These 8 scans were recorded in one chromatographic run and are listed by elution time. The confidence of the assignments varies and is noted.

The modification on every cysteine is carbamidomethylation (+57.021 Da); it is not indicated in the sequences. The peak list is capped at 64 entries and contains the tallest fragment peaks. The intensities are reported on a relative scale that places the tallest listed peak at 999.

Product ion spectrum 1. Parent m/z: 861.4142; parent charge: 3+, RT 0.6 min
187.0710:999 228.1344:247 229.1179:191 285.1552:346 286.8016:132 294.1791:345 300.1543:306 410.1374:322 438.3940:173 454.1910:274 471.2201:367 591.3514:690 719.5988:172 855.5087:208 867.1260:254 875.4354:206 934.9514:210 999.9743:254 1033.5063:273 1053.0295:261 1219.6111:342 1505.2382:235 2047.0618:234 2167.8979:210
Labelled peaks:
- y2 +FK, 294.1791
- y5 +PSI, 591.3514
- y7 +HM(ox), 875.4354
- y9 +GT, 1033.5063
- y11 +SV, 1219.6111
- y17^2, 999.9743
- b2 +DA, 187.0710
- b3 +L, 300.1543
- b5 +NG, 471.2201
- b5-17, 454.1910
- internal-LN, 228.1344
- internal-LNG, 285.1552
- internal-MDY, 410.1374
Possible peptides: {"DALNGIMDYLQESVGTHM(ox)PSIFK": "90%"}
PTMs: oxidation on M18
Theoretical neutral mass: 2581.2193 Da
Error: +0.6 ppm
Share of listed intensity explained: 69%
Bonds covered: 9 of 22
Observed mass: 2581.221 Da

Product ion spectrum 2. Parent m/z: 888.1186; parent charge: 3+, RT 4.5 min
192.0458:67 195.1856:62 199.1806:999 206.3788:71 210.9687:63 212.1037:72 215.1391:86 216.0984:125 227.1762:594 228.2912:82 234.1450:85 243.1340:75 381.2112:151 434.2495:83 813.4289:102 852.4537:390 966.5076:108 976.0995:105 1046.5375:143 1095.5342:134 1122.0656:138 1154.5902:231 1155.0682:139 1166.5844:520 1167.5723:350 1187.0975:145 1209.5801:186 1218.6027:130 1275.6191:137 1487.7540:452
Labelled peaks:
- y2 +SK, 234.1450
- y3 +F, 381.2112
- y7, 852.4537
- y8 +N, 966.5076
- y9 +E, 1095.5342
- y10 +A, 1166.5844
- y13 +HAI, 1487.7540
- y21^2, 1218.6027
- b2 +LL, 227.1762
- y21-18^2, 1209.5801
- a2, 199.1806
- internal-NP, 212.1037
- internal-LE-28, 215.1391
- internal-LE, 243.1340
Possible peptides: {"LLESETM(ox)ELLHAIAENPNFLFSK": "90%"}
PTMs: oxidation on M7
Theoretical neutral mass: 2661.3360 Da
Error: -0.8 ppm
Share of listed intensity explained: 66%
Bonds covered: 8 of 22
Protein match: CAG pathogenicity island protein 13 (cagS, P97227)
Observed mass: 2661.334 Da

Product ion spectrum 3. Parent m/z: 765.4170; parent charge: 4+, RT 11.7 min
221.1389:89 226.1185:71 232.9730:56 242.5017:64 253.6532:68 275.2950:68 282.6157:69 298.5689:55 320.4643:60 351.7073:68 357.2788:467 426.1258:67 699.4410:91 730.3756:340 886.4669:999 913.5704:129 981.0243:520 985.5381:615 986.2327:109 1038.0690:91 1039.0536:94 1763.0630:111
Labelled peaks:
- y6, 730.3756
- y8 +GV, 886.4669
- y9 +V, 985.5381
- b7, 699.4410
- b9 +LT, 913.5704
- b17^2, 981.0243
Possible peptides: {"KSVLASLLTFLNRNECNIVGVSYLGYK": "60%"}
Observed mass: 3057.639 Da

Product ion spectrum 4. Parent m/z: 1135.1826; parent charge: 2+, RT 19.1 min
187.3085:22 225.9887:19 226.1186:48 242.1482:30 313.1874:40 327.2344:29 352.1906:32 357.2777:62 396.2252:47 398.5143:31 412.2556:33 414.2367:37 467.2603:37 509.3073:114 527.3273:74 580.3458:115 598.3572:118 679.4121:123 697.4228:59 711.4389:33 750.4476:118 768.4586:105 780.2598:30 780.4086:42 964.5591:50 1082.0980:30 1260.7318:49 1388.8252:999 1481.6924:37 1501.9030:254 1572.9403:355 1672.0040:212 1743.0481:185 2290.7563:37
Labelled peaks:
- y8, 964.5591
- y12, 1388.8252
- y13 +I, 1501.9030
- y14 +A, 1572.9403
- y15 +V, 1672.0040
- y16 +A, 1743.0481
- b5, 414.2367
- b7 +LA, 598.3572
- b8 +V, 697.4228
- b9 +A, 768.4586
- b3-18, 226.1186
- b5-18, 396.2252
- b6-18, 509.3073
- b7-18, 580.3458
- b8-18, 679.4121
- b9-18, 750.4476
- internal-ALG, 242.1482
Possible peptides: {"ATALGLAVAIPTLIAYNSLLRK": "90%"}
PTMs: none
Theoretical neutral mass: 2268.3569 Da
Error: -2.8 ppm
Share of listed intensity explained: 82%
Bonds covered: 7 of 21
Protein match: Biopolymer transport protein ExbB (exbB, O25897)
Observed mass: 2268.351 Da

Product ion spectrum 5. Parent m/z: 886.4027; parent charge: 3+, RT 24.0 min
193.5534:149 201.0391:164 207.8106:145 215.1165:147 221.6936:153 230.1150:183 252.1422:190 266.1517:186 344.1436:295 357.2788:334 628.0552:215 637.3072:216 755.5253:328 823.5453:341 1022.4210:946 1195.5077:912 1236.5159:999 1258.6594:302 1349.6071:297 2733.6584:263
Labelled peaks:
- y9, 1022.4210
- y11 +DV, 1236.5159
- y12 +I, 1349.6071
- b10, 1195.5077
- internal-TQ, 230.1150
- internal-LDD, 344.1436
Possible peptides: {"M(ox)GLCFQVLDDIIDVTQDEEESGK": "60%"}
Observed mass: 2656.186 Da

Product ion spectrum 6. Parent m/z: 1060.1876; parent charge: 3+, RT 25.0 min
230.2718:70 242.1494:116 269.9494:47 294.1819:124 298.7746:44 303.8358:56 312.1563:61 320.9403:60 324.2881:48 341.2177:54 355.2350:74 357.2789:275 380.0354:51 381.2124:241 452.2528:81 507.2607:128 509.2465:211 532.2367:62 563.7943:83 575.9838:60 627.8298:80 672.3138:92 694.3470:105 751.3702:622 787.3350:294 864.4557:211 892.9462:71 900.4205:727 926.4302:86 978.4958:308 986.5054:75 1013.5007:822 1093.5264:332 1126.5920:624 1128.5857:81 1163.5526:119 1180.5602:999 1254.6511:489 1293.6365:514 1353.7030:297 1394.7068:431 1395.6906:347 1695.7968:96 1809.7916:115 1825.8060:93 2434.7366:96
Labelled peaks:
- y2 +FK, 294.1819
- y3 +S, 381.2124
- y4 +A, 452.2528
- y6 +NQ, 694.3470
- y7 +G, 751.3702
- y8 +L, 864.4557
- y9 +N, 978.4958
- y10 +D, 1093.5264
- y11 +S, 1180.5602
- y12 +L, 1293.6365
- y13 +T, 1394.7068
- y17, 1825.8060
- b5, 509.2465
- b6 +Y, 672.3138
- b7 +D, 787.3350
- b8 +L, 900.4205
- b9 +L, 1013.5007
- b9^2, 507.2607
- b10 +L, 1126.5920
- b10^2, 563.7943
- b11 +Q, 1254.6511
- b11^2, 627.8298
- b12 +V, 1353.7030
- b16^2, 892.9462
- y11-17, 1163.5526
- b15-18, 1695.7968
- internal-LQ, 242.1494
- internal-LQV, 341.2177
- internal-LLQ, 355.2350
Possible peptides: {"AHSNVYDLLLQVMDNATLSDNLGNQASFK": "99%"}
PTMs: none
Theoretical neutral mass: 3177.5401 Da
Error: +0.3 ppm
Share of listed intensity explained: 84%
Bonds covered: 19 of 28
Observed mass: 3177.541 Da

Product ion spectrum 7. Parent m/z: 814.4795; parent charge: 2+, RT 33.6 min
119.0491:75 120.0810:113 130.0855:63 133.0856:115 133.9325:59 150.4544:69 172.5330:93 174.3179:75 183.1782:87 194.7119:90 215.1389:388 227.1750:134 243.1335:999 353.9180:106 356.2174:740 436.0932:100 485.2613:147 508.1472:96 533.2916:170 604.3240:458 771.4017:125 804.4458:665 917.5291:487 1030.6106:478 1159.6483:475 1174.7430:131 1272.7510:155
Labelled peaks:
- y5, 533.2916
- y6 +A, 604.3240
- y8 +SL, 804.4458
- y9 +L, 917.5291
- y10 +L, 1030.6106
- y11 +E, 1159.6483
- b2 +IE, 243.1335
- b3 +L, 356.2174
- y1-17, 130.0855
- a2, 215.1389
- internal-LL, 227.1750
- internal-ELLE, 485.2613
Possible peptides: {"IELLELLSLAGSIEK": "50%", "IELIELLSLAGSIEK": "50%"}
Observed mass: 1626.944 Da

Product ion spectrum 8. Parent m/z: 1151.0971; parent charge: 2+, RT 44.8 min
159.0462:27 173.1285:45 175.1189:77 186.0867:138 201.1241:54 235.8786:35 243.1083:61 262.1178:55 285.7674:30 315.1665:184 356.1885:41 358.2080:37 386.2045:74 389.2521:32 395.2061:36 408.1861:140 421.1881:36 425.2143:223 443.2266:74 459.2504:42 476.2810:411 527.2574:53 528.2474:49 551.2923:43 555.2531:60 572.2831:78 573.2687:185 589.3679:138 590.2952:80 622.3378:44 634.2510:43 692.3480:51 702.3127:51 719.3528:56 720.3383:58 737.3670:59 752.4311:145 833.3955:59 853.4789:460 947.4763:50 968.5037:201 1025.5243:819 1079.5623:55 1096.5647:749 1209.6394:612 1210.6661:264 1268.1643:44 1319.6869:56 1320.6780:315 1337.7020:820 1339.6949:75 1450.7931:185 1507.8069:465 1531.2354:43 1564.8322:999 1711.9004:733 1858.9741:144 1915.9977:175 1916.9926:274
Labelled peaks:
- y1 +R, 175.1189
- y3 +TL, 389.2521
- y4 +S, 476.2810
- y5 +I, 589.3679
- y6 +Y, 752.4311
- y7 +T, 853.4789
- y8 +D, 968.5037
- y9 +G, 1025.5243
- y10 +A, 1096.5647
- y11 +L, 1209.6394
- y12 +Q, 1337.7020
- y13 +I, 1450.7931
- y14 +G, 1507.8069
- y15 +G, 1564.8322
- y16 +F, 1711.9004
- y17 +F, 1858.9741
- y18 +G, 1915.9977
- b2 +SL, 201.1241
- b3 +N, 315.1665
- b4 +A, 386.2045
- b5 +G, 443.2266
- b6 +F, 590.2952
- b7 +F, 737.3670
- y4-17, 459.2504
- y12-18, 1319.6869
- y12-17, 1320.6780
- b5-18, 425.2143
- b6-18, 572.2831
- b6-17, 573.2687
- b7-18, 719.3528
- b7-17, 720.3383
- b9-18, 833.3955
- a2, 173.1285
- a4, 358.2080
- internal-NA, 186.0867
- internal-NAG, 243.1083
- internal-FGG, 262.1178
- y18 iso1, 1916.9926
Possible peptides: {"SLNAGFFGGIQLAGDTYISTLR": "99%"}
PTMs: none
Theoretical neutral mass: 2300.1801 Da
Error: -0.2 ppm
Share of listed intensity explained: 88%
Bonds covered: 19 of 21
Observed mass: 2300.180 Da

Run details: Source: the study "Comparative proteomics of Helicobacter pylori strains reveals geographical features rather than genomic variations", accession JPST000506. Conditions of this sample: organism: Helicobacter pylori. The enzyme used for digestion was trypsin.